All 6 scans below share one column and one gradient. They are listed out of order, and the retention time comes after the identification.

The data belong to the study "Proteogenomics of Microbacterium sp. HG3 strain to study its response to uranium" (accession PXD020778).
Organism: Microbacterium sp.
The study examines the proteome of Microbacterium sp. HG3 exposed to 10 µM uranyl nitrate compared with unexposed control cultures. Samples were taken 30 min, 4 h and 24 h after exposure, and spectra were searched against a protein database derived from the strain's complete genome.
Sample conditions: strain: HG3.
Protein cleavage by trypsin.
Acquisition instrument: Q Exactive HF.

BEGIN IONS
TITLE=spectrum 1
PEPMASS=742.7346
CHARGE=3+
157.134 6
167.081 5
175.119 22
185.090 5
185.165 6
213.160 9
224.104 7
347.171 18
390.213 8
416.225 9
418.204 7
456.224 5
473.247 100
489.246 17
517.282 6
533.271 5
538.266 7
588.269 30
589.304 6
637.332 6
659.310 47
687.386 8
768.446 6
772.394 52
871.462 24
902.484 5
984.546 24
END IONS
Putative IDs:
- AAGFAAVVSGAGPSVLVLADGPGSR | 0.99
Peak assignments:
167.08: int PS-18
175.12: y1
185.09: int PS
185.17: int VL-28
213.16: int VL
347.17: b4
390.21: a5
416.23: y4
418.20: b5
456.22: y5-17
473.25: y5
489.25: b6
588.27: y6
659.31: y7
687.39: b8
772.39: y8
871.46: y9
902.48: b11
984.55: y10
tR = 98.7 min

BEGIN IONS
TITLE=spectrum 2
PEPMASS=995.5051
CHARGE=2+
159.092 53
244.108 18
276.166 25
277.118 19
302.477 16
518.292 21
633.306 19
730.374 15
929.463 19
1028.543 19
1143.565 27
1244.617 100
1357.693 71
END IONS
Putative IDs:
- FEWGLITDVQAPDLETR | 0.99
Peak assignments:
159.09: immonium W
244.11: int WG
276.17: y2
277.12: b2
518.29: y4
633.31: b5
730.37: y6
929.46: y8
1028.54: y9
1143.57: y10
1244.62: y11
1357.69: b12
tR = 104.5 min

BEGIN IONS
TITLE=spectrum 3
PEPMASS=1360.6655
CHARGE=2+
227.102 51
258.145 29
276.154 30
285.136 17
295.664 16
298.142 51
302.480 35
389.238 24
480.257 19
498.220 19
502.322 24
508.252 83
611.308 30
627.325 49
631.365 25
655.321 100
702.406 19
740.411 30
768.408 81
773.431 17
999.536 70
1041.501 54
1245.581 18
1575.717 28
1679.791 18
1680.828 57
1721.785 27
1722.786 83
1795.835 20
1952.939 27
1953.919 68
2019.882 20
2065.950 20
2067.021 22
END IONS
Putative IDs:
- AEGLHFLGTDGFAEEFPEAAELIEK | 0.99
Peak assignments:
227.10: int PE
258.15: y2-18
276.15: y2
285.14: int HF
298.14: int PEA
389.24: y3
480.26: a5
498.22: int PEAAE
502.32: y4
508.25: b5
611.31: int PEAAEL
627.33: a6
631.37: y5
655.32: b6
702.41: y6
740.41: a7
768.41: b7
773.43: y7
999.54: y9
1041.50: b10
1245.58: b12
1679.79: y15
1721.79: b16
1952.94: y18
tR = 110.0 min

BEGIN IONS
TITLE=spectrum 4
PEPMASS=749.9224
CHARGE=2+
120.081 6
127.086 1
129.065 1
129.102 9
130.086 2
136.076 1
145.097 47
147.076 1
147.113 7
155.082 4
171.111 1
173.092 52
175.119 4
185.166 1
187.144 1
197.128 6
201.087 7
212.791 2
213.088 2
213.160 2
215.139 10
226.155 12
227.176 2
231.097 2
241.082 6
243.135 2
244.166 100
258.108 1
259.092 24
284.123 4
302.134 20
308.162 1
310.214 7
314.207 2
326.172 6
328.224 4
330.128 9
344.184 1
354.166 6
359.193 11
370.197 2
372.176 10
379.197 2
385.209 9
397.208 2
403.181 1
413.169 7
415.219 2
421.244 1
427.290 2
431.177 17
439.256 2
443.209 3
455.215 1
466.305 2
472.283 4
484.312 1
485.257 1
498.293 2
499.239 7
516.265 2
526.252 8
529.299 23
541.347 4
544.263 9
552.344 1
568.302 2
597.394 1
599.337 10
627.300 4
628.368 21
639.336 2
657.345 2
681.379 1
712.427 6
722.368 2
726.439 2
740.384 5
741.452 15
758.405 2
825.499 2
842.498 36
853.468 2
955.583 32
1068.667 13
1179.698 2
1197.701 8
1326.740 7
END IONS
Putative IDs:
- TAEELLTLVGLDPK | 0.99
Peak assignments:
129.10: y1-18
130.09: y1-17
145.10: a2
147.11: y1
155.08: b2-18
171.11: int GL
173.09: b2
185.17: int LV-28
187.14: int LT-28
197.13: int LT-18
201.09: int AE
213.09: int DP
213.16: int LV
215.14: int LT
226.16: y2-18
227.18: int LL
231.10: int EE-28
241.08: int EE-18
243.14: int EL
244.17: y2
259.09: int EE
284.12: b3-18
302.13: b3
310.21: int LLT-18
314.21: int TLV
326.17: int LDP
328.22: int LLT
330.13: int AEE
354.17: int EEL-18
359.19: y3
372.18: int EEL
385.21: int VGLD
403.18: a4
413.17: b4-18
427.29: int LTLV
431.18: b4
485.26: int EELL
516.27: a5
526.25: b5-18
529.30: y5
544.26: b5
628.37: y6
639.34: b6-18
657.35: b6
740.38: b7-18
741.45: y7
842.50: y8
853.47: b8-18
955.58: y9
1068.67: y10
1179.70: y11-18
1197.70: y11
tR = 105.7 min

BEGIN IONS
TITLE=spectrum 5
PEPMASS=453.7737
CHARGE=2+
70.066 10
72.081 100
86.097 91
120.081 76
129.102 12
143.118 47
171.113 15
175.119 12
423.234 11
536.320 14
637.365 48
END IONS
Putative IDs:
- GLVTLTFR | 0.99
Peak assignments:
72.08: immonium V
86.10: immonium L/I
120.08: immonium F
143.12: a2
171.11: b2
175.12: y1
423.23: y3
536.32: y4
637.37: y5
tR = 65.9 min

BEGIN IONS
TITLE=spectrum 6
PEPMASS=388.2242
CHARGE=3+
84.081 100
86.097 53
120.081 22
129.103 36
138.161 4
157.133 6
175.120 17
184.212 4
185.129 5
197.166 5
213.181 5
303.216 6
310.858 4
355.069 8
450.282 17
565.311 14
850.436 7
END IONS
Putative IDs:
- KLAGDLDFKR | 0.99
Peak assignments:
84.08: immonium K-17
86.10: immonium L/I
120.08: immonium F
157.13: int LA-28
175.12: y1
185.13: int LA
303.22: y2
450.28: y3
565.31: y4
850.44: y7
tR = 20.8 min